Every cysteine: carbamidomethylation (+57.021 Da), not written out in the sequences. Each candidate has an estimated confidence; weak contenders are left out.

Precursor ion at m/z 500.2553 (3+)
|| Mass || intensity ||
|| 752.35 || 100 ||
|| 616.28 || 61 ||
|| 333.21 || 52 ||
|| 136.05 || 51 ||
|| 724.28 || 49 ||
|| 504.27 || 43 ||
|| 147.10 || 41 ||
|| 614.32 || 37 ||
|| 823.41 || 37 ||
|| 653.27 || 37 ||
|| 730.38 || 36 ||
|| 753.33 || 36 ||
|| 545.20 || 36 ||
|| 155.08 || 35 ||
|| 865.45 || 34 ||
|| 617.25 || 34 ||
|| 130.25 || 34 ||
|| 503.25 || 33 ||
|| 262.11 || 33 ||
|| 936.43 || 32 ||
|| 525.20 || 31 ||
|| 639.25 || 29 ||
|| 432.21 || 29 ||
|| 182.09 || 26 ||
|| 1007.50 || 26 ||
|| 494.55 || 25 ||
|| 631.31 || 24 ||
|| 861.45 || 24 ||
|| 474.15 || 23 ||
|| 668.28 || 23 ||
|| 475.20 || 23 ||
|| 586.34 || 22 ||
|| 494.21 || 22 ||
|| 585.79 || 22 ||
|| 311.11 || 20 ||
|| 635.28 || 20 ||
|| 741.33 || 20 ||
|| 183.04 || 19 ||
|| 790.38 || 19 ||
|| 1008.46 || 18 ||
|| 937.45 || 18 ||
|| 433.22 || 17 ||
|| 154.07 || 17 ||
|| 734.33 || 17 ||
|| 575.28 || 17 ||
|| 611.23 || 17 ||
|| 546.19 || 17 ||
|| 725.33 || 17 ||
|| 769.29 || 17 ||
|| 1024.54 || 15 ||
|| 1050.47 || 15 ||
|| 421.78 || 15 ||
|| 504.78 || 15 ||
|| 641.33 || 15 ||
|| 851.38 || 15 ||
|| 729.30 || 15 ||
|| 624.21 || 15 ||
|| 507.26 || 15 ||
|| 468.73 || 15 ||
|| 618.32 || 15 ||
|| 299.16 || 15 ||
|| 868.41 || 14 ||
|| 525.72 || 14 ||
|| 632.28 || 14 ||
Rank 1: none found

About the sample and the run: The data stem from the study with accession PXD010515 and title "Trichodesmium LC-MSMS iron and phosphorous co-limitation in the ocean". Taxon: Trichodesmium erythraeum IMS101. Conditions of this sample: strain: IMS101. Enzymatic digestion was performed using trypsin. What were the spectra measured on? Orbitrap Fusion. Fragments were measured at unit resolution, so match them within 0.5 m/z.